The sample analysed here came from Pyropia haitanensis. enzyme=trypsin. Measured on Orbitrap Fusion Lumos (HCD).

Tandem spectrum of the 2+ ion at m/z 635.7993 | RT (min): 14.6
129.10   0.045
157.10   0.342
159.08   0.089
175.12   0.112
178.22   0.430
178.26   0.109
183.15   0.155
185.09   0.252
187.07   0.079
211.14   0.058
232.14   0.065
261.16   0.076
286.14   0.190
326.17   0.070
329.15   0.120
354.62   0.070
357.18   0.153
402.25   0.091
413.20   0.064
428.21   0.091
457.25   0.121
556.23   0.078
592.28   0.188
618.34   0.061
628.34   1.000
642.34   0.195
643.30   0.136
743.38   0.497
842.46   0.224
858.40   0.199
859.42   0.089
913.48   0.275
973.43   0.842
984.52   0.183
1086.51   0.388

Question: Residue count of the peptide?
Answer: It has 11 residues.

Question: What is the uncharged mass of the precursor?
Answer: 1269.584 Da [(m/z − 1.00728) × 2].

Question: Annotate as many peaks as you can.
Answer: 175.12 y1 +R, 402.25 y3 +VQ, 628.34 y5 +PE, 743.38 y6 +D, 858.40 y7 +D, 973.43 y8 +D, 1086.51 y9 +I, 592.28 y10++ +P, 185.09 b2 +SP, 413.20 b4 +ID, 157.10 a2, 326.17 internal PID, 357.18 internal EVQ, 556.23 internal PIDDD

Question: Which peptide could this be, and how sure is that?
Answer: SPIDDDPEVQR
Confidence in the match: firm
Runners-up: nothing close

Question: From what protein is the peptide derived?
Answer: Uncharacterized protein (I4F81_007877, A0ACC3C5X9, Pyropia yezoensis), residues 87 to 97.

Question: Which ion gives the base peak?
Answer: The peak at m/z 628.34 comes from y5, that is, the last 5 residues (PEVQR), charge 1+.

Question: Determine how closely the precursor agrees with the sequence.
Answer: The theoretical m/z is 635.7991, which gives an error of +0.3 ppm.